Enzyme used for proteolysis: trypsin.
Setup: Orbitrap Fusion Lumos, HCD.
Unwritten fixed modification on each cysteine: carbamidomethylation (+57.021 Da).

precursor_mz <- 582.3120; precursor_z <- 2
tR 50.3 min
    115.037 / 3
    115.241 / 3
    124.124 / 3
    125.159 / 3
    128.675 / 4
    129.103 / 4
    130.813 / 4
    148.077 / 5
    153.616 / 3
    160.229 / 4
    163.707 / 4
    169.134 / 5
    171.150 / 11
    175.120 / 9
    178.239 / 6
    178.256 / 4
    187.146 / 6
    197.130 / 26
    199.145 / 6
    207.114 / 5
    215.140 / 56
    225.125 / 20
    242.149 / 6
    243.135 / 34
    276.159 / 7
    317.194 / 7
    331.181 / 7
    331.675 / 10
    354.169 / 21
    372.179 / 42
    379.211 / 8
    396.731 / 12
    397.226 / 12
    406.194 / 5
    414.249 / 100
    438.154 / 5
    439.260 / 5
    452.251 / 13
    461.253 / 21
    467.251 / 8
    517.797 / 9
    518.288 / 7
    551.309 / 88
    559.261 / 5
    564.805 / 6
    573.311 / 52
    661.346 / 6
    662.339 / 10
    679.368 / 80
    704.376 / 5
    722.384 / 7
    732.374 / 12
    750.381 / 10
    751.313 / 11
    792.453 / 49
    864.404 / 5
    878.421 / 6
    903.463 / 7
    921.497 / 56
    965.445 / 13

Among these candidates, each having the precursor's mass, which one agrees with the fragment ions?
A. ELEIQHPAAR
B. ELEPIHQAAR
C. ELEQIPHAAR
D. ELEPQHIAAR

ELEIQHPAAR, labeled A.

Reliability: very high, 99%
Fragment annotation:
- y(1)+, 175.12
- a(2)+, 215.14
- b(2)-H2O+, 225.13
- b(2)+, 243.14
- y(5)++, 276.16
- y(3)+, 317.19
- y(6)-NH3++, 331.68
- b(3)-H2O+, 354.17
- b(3)+, 372.18
- int(IQH), 379.21
- y(7)++, 396.73
- y(4)-NH3+, 397.23
- y(4)+, 414.25
- y(8)-H2O++, 452.25
- y(8)++, 461.25
- b(4)-H2O+, 467.25
- y(9)++, 517.80
- y(5)+, 551.31
- precursor-H2O++, 573.31
- y(6)-NH3+, 662.34
- y(6)+, 679.37
- a(6)+, 722.38
- b(6)-H2O+, 732.37
- b(6)+, 750.38
- y(7)+, 792.45
- y(8)+, 921.50